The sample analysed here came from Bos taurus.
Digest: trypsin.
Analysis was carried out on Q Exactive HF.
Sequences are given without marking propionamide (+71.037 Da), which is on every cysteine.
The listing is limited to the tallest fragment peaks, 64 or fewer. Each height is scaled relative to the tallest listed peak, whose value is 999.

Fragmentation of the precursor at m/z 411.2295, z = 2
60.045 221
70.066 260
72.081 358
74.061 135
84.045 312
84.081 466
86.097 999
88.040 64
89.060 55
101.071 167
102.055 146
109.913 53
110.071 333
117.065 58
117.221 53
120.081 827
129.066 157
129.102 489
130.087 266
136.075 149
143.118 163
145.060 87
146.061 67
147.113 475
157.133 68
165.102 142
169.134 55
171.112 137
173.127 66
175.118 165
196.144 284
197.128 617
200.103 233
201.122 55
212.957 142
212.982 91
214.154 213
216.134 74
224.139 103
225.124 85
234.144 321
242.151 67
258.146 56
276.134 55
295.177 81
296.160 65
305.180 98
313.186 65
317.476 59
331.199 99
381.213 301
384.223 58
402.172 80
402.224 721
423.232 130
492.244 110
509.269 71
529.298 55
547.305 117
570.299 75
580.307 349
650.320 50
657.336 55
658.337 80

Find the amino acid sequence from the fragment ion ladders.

Precursor m/z 411.2295, charge 2+, neutral mass 820.444 Da.

y series | from C-terminus | start H2O + H+ (19.018):
y1 147.113: +128.095 = K
y2 234.144: +87.031 = S
y3 381.213: +147.069 = F
y4 509.269: +128.056 = Q
y5 580.307: +71.038 = A
Spacing between the final y ion and MH+: 241.14 = perhaps L/I + Q (order unknown)

Reading the b ions from the N-terminus, with a proton (1.007) as the start:
b2 242.151: +241.144 = perhaps L/I + Q (order unknown)
b3 313.186: +71.035 = A

Result: [241.144]AQFSK, incomplete where a mass is shown.

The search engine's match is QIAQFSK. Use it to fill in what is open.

QI weighs 241.143, for the gap of 241.144.
Its calculated mass is 820.444 Da, and the precursor gives 820.444.

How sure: 0.99
Peak assignments:
60.045 immonium S
84.045 immonium Q-NH3
84.081 immonium K-NH3
86.097 immonium L/I
101.071 a1
120.081 immonium F
129.102 y1-H2O
130.087 y1-NH3
147.113 y1
200.103 internal AQ
214.154 a2
216.134 y2-H2O
224.139 b2-H2O
225.124 b2-NH3
234.144 y2
242.151 b2
276.134 internal QF
295.177 b3-H2O
296.160 b3-NH3
313.186 b3
381.213 y3
402.224 precursor-H2O 2+
423.232 b4-H2O
492.244 y4-NH3
509.269 y4
570.299 b5-H2O
580.307 y5
657.336 b6-H2O